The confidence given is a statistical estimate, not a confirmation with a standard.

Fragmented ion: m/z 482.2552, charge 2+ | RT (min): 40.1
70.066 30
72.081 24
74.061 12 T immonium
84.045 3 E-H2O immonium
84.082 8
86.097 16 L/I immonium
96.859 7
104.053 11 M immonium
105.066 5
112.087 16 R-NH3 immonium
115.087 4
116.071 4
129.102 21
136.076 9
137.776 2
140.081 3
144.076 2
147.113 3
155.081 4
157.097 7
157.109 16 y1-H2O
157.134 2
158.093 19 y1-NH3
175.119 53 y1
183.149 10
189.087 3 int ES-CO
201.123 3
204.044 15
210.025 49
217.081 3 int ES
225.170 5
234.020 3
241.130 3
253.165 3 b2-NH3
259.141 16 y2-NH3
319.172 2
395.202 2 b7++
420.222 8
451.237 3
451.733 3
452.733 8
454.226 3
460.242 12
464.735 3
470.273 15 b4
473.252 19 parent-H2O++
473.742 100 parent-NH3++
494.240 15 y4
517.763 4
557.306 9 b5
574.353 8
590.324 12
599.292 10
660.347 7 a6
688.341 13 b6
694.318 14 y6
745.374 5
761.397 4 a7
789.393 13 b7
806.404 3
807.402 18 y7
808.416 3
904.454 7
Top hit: RLAESMTR (prob. 0.99)
Mods: none; Formula: C38H70N14O13S; Theoretical neutral mass: 962.4967 Da; Mass error: -0.9 ppm; Bond coverage: 6 of 7; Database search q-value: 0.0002; Organism: Pseudomonas aeruginosa

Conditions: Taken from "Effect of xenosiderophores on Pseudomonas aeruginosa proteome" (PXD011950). The origin of the sample is Pseudomonas aeruginosa PAO1. Digestion enzyme: trypsin. Instrument for these spectra: Q Exactive.